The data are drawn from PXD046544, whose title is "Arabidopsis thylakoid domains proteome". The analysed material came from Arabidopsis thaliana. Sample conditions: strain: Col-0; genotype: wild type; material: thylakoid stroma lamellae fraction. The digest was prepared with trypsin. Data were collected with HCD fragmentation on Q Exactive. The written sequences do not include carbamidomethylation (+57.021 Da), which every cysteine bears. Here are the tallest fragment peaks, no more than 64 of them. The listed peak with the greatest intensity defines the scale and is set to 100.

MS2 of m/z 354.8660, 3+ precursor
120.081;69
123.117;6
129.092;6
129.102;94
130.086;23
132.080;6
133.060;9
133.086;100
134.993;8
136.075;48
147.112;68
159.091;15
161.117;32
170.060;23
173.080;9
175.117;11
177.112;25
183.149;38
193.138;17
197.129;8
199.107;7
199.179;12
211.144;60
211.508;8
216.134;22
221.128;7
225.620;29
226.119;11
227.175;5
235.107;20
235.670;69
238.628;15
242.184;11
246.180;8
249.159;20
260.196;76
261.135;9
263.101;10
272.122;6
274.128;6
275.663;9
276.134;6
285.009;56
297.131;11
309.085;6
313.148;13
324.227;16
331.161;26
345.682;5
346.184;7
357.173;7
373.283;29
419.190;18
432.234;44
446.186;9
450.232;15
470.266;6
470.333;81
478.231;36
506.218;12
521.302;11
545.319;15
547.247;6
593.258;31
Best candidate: SKDFDPLLK
Reliability: secure, 99%
Next best: n/a
Chemical formula: C49H79N11O15
Monoisotopic mass: 1061.5757 Da
Precursor error: +0.4 ppm
Share of listed intensity explained: 46%
Cleavages seen: 7 of 8
Order not shown by the fragments: S1-K2
Annotated peaks:
147.11  y1
260.20  y2
373.28  y3
470.33  y4
235.67  y4²⁺
216.13  b2
331.16  b3
478.23  b4
593.26  b5
297.13  b5²⁺
129.10  y1-H2O
130.09  y1-NH3
242.18  y2-H2O
199.11  b2-NH3
313.15  b3-H2O
450.23  b8-NH3²⁺
324.23  PLL internal
120.08  immonium F